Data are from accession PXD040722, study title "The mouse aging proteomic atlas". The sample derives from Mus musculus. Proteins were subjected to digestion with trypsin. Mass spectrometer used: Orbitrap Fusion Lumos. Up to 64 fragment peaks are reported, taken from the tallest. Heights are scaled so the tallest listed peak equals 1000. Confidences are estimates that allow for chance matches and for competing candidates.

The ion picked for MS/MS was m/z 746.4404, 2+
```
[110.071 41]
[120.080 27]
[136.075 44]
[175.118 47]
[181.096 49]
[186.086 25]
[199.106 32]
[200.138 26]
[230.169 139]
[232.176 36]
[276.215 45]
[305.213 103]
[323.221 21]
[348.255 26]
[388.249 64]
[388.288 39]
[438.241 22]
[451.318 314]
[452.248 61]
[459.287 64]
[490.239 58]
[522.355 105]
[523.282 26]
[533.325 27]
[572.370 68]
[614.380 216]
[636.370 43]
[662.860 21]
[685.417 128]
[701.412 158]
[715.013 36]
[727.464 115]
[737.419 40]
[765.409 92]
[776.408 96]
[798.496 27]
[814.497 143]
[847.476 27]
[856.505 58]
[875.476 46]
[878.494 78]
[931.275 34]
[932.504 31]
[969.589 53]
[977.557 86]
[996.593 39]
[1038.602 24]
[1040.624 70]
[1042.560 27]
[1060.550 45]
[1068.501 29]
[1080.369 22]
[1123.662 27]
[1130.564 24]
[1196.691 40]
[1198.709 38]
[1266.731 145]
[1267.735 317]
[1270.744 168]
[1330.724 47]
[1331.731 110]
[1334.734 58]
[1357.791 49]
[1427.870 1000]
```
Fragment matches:
mz,ion
451.318,y1+
614.380,y2+
727.464,y3+
856.505,y4+
969.589,y5+
1040.624,y6+
452.248,b1+
523.282,b2+
636.370,b3+
765.409,b4+
878.494,b5+
459.287,b2-CH4SO+
572.370,b3-CH4SO+
701.412,b4-CH4SO+
814.497,b5-CH4SO+
977.557,b6-CH4SO+
737.419,a4+
136.075,immonium Y
305.213,intact tag
Peptide matches:
1. (+304.21)-M(+15.99)ALEIYK(+304.21) (confidence 99%)
Modifications: a TMTpro tag on the N-terminus, oxidation on M1 and a TMTpro tag on K7
Formula: C56[13C]14H116N10[15N]4O18S
Mass error: -0.1 ppm
Intensity explained: 34%
Cleavages seen: 6 of 6
Neutral mass: 1490.866 Da
Residues the ladder does not order: none